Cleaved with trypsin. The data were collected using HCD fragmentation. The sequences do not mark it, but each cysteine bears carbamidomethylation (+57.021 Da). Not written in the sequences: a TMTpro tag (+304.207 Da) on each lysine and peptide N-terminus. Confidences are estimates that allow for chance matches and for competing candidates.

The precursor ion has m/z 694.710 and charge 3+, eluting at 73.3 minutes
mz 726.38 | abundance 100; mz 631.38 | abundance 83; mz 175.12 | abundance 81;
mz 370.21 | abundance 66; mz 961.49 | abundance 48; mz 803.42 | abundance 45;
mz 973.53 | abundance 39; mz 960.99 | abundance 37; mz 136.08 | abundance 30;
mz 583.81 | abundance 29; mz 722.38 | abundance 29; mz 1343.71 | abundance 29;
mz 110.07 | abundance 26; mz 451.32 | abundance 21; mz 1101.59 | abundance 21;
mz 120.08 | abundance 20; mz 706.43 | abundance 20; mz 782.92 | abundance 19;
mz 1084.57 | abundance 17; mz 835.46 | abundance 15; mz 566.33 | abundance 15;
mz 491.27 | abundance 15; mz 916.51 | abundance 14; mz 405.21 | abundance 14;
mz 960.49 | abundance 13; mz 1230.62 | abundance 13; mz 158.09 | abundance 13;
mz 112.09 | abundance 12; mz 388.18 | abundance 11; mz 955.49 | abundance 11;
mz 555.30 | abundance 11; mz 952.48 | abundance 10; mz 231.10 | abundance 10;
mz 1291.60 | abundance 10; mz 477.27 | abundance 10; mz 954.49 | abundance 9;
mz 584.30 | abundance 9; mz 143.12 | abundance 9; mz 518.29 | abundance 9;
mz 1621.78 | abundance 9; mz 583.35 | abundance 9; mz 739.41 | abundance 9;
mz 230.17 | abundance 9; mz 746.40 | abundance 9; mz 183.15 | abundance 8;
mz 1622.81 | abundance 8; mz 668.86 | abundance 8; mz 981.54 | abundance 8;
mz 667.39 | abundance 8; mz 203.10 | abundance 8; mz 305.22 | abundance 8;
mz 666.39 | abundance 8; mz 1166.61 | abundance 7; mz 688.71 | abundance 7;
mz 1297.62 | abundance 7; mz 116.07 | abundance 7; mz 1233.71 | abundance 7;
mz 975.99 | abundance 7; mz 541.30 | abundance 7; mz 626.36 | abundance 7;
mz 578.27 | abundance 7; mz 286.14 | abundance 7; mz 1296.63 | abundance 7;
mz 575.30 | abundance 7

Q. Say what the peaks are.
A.
y1 +R: 175.12
y3 +TE: 405.21
y4 +L: 518.29
y5 +L: 631.38
y6 +D: 746.40
y7 +G: 803.42
y8 +L: 916.51
y9 +G: 973.53
y10 +Q: 1101.59
y11 +E: 1230.62
y12 +L: 1343.71
b3 +RYD: 739.41
b3^2+: 370.21
b5 +LE: 981.54
b5^2+: 491.27
b6^2+ +Q: 555.30
b7 +G: 1166.61
b7^2+: 583.81
b9^2+ +LG: 668.86
b10^2+ +D: 726.38
b11^2+ +L: 782.92
y1-17: 158.09
y3-17: 388.18
y10-17: 1084.57
b3-17: 722.38
b4-17: 835.46
b7-17^2+: 575.30
parent-18^3+: 688.71
TE-28 internal: 203.10
TE internal: 231.10
LGD internal: 286.14
imm. R-17: 112.09
imm. Y: 136.08
cleaved tag: 305.22

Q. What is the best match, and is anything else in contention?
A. RYDLEQGLGDLLTER (0.99)

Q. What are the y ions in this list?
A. y1, y3, y4, y5, y6, y7, y8, y9, y10, y11 and y12.

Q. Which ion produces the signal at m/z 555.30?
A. Identity of m/z 555.30: b6^2+ - the first 6 residues (RYDLEQ), charge 2+.

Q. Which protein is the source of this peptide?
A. E3 ubiquitin-protein ligase BRE1A (RNF20, Q5VTR2), residues 110 to 124.